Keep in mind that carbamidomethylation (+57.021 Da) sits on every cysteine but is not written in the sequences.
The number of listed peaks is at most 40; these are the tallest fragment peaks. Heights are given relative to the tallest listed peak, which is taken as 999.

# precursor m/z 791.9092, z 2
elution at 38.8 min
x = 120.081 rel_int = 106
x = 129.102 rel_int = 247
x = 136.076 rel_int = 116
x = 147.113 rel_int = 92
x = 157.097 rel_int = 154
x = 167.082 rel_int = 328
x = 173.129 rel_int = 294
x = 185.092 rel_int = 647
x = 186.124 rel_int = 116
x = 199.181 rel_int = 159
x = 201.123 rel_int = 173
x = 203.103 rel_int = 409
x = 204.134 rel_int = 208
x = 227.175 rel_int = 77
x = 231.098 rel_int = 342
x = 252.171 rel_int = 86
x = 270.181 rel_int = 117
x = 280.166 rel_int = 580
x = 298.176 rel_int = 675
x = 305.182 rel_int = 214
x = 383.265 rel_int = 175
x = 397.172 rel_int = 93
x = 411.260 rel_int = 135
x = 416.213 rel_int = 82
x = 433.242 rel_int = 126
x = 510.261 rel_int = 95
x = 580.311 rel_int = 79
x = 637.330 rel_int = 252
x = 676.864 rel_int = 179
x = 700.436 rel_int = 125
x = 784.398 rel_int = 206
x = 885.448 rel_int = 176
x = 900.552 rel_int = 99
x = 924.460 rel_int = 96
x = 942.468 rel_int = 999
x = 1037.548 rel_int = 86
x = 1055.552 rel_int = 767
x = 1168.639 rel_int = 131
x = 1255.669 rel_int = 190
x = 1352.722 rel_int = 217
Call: TEPSIIGTFGFQTGK - 99%
Chemical formula: C72H111N17O23 | Monoisotopic mass: 1581.8039 Da | Precursor error: -0.0 ppm | Explained intensity: 92% | Protein: Flavin reductase domain protein FMN-binding protein (Cthe_3119, A3DK35) | Position in protein: 71-85 | Organism: Acetivibrio thermocellus | Precursor neutral mass: 1581.804 Da | Order taken from the database: T1-E2
Assigned peaks: immonium F = 120.081; y1-H2O = 129.102; y1 = 147.113; int(PS-CO) = 157.097; int(PS-H2O) = 167.082; int(SI-CO) = 173.129; int(PS) = 185.092; y2-H2O = 186.124; int(II-CO) = 199.181; int(SI) = 201.123; a2 = 203.103; y2 = 204.134; int(II) = 227.175; b2 = 231.098; int(PSI-H2O) = 280.166; int(PSI) = 298.176; y3 = 305.182; b4-H2O = 397.172; int(PSII) = 411.260; y4-NH3 = 416.213; y4 = 433.242; b5-H2O = 510.261; y5 = 580.311; y6 = 637.330; y13++ = 676.864; y7 = 784.398; y8 = 885.448; y9-H2O = 924.460; y9 = 942.468; y10-H2O = 1037.548; y10 = 1055.552; y11 = 1168.639; y12 = 1255.669; y13 = 1352.722

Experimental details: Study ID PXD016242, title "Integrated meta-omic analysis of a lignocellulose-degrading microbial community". The sample: organism: SEM1b microbial consortium (Ruminiclostridium thermocellum, Coprothermobacter proteolyticus, Methanothermobacter thermautotrophicus and others); material: cells from culture; medium: spruce cellulose medium; time: 13 h. Digested with trypsin. Run on Q Exactive, fragmented with HCD.